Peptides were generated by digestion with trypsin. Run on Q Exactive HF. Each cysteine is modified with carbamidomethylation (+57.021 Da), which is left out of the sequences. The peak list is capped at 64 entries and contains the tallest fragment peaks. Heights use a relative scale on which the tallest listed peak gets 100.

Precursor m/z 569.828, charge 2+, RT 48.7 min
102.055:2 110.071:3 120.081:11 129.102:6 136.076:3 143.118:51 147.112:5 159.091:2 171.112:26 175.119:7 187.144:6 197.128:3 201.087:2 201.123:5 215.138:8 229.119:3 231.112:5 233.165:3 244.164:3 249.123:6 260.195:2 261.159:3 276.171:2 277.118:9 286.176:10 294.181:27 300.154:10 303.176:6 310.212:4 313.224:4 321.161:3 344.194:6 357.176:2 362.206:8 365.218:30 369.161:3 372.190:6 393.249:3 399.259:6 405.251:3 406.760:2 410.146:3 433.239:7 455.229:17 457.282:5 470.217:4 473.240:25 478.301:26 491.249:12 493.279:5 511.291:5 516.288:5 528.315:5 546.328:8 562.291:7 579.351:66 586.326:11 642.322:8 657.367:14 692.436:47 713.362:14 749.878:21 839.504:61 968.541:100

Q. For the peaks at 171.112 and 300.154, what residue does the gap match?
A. The separation is 129.042, consistent with glutamate (E) at residue mass 129.043.

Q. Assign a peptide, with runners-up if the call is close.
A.
  AVEFITLAFK [99%]

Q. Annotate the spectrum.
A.
- y1, 147.11
- y2, 294.18
- y3, 365.22
- y4, 478.30
- y5, 579.35
- y6, 692.44
- y7, 839.50
- y8, 968.54
- b2, 171.11
- b3, 300.15
- y1-H2O, 129.10
- y2-H2O, 276.17
- a2, 143.12
- internal IT-CO, 187.14
- internal IT-H2O, 197.13
- internal VE-CO, 201.12
- internal IT, 215.14
- internal VE, 229.12
- internal FI-CO, 233.17
- internal EF-CO, 249.12
- internal FI, 261.16
- internal EF, 277.12
- internal TLA, 286.18
- internal FIT-H2O, 344.19
- internal FIT, 362.21
- internal ITLA, 399.26
- internal EFIT, 491.25
- Imm-E, 102.06
- Imm-F, 120.08

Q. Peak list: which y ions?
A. y1, y2, y3, y4, y5, y6, y7 and y8.

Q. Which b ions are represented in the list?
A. b2 and b3.

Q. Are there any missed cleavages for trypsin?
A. None present.

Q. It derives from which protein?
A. Uncharacterized protein (PPAR00522_LOCUS14434, A0A7S0YJM7, Polytomella parva), residues 42 to 51.